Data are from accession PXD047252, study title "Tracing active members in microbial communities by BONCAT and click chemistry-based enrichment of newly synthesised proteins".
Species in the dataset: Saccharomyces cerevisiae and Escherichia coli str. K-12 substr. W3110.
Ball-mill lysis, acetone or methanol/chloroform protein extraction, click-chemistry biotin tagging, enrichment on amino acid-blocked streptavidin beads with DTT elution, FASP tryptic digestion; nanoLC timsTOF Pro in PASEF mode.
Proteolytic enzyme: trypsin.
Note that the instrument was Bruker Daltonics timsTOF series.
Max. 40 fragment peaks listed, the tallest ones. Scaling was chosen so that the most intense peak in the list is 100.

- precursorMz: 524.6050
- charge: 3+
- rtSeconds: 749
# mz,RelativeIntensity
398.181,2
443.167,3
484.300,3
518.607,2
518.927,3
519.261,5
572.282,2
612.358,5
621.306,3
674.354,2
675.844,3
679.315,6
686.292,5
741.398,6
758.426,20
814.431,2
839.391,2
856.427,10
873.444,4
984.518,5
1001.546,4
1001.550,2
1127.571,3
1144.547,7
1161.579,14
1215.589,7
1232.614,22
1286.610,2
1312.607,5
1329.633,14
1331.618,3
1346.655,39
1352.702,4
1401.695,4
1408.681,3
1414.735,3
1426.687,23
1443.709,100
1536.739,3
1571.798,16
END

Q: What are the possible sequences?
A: KPNAC[+57.0215]KDEQGRLR, very strong

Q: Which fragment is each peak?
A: 1443.709 is y12, 1346.655 is y11, 1426.687 is y12-NH3, 1232.614 is y10, 758.426 is y6, 1571.798 is prec, 1329.633 is y11-NH3, 1161.579 is y9, 856.427 is y7-NH3, 1215.589 is y10-NH3, 1144.547 is y9-NH3, 741.398 is y6-NH3, 612.358 is y5-NH3, 984.518 is y8-NH3, 519.261 is prec-NH3^3+ M+1, 686.292 is int. PNAC[+57.0215]KD, 873.444 is y7, 484.300 is y4-NH3, 443.167 is int. PNAC[+57.0215], 518.927 is prec-NH3^3+, 518.607 is prec-H2O^3+, 572.282 is y9-H2O^2+, 1001.550 is y8